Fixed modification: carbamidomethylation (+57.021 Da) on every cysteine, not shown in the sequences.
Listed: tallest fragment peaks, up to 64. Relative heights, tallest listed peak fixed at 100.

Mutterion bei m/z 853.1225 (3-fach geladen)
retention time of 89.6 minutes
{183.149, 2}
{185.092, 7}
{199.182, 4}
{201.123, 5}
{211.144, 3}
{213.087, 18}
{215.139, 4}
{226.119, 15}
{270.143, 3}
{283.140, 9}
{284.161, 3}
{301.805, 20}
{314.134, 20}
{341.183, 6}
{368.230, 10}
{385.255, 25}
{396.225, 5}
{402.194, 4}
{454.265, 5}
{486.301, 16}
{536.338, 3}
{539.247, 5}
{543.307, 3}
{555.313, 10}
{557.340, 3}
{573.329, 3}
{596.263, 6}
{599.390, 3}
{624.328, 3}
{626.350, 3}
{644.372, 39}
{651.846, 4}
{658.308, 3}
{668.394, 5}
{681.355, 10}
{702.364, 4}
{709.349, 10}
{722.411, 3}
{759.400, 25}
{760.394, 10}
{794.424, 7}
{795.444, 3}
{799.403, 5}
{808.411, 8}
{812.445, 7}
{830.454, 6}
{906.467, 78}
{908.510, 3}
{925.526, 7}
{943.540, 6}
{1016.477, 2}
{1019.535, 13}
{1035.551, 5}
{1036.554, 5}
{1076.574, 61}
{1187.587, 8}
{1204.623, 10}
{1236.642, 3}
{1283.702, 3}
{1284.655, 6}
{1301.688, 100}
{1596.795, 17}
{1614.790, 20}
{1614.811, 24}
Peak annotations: 385.255 (y3 +PIR); 486.301 (y4 +T); 557.340 (y5 +A); 644.372 (y6 +S); 759.400 (y7 +D); 906.467 (y8 +F); 1076.574 (y10 +GI); 1204.623 (y11 +Q); 1301.688 (y12 +P); 1614.811 (y15 +PDT); 215.139 (b2 +LT); 573.329 (b6); 830.454 (b9 +LSG); 943.540 (b10 +I); 368.230 (y3-NH3); 1284.655 (y12-NH3); 1596.795 (y15-H2O); 799.403 (y15-NH3²⁺); 284.161 (b3-H2O); 555.313 (b6-H2O); 668.394 (b7-H2O); 812.445 (b9-H2O); 925.526 (b10-H2O); 183.149 (int. IP-CO); 185.092 (int. PD-CO); 201.123 (int. VT); 211.144 (int. IP); 213.087 (int. PD); 226.119 (int. PQ); 270.143 (int. ATP); 283.140 (int. PQG); 314.134 (int. PDT); 396.225 (int. PQGI); 539.247 (int. PDTPQ); 596.263 (int. PDTPQG)
Assignment: LTSVTALSGIPDTPQGIFDSATPIR 0.99
Modifications: none
Chemical formula: C113H185N29O38
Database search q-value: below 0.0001
Protein match: UDP-glucose:glycoprotein glucosyltransferase (SMACR_03536, A0A8S9A3Y6)
Residues: 863-887
Organism: Sordaria macrospora
Observed mass: 2556.346 Da
Order not fixed by the main ion series: L1-T2, S3-A6, L7-G9, P11-T13, G16-I17, P23-R25

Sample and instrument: This sample is of Sordaria macrospora origin. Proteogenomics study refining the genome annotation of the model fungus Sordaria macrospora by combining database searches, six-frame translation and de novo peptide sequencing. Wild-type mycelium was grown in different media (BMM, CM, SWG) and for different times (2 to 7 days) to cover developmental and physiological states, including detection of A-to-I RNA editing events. Recorded for this sample: strain: R19027 (wild type); genotype: wild type; genome: PRJNA391581; material: mycelium; time: 7 days; medium: BMM liquid medium; method: trypsin digestion, pH 8. enzyme=trypsin.